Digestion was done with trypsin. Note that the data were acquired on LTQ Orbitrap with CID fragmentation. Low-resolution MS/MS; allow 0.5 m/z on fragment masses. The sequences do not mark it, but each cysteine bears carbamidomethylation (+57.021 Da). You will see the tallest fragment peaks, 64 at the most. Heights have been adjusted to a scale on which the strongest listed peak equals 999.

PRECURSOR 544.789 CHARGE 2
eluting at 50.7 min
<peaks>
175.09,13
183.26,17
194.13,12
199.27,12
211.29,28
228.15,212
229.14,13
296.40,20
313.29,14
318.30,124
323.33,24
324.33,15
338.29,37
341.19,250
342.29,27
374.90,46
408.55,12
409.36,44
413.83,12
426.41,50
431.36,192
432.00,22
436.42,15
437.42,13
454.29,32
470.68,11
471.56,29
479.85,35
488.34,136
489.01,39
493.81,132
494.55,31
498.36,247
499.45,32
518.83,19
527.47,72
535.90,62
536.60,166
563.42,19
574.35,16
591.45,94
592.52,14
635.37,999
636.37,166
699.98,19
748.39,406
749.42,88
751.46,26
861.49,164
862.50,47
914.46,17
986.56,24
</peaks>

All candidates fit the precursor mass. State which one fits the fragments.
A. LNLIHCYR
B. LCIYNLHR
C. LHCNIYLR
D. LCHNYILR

Answer: A

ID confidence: very strong
Peak labels: 211.29: b2-NH3; 228.15: b2; 318.30: y4 2+; 323.33: b3-H2O; 338.29: y2; 341.19: b3; 374.90: y5 2+; 426.41: a4; 431.36: y6 2+; 454.29: b4; 488.34: y7 2+; 498.36: y3; 499.45: y3 isotope; 535.90: precursor-H2O 2+; 591.45: b5; 592.52: b5 isotope; 635.37: y4; 636.37: y4 isotope; 748.39: y5; 749.42: y5 isotope; 751.46: b6; 861.49: y6; 862.50: y6 isotope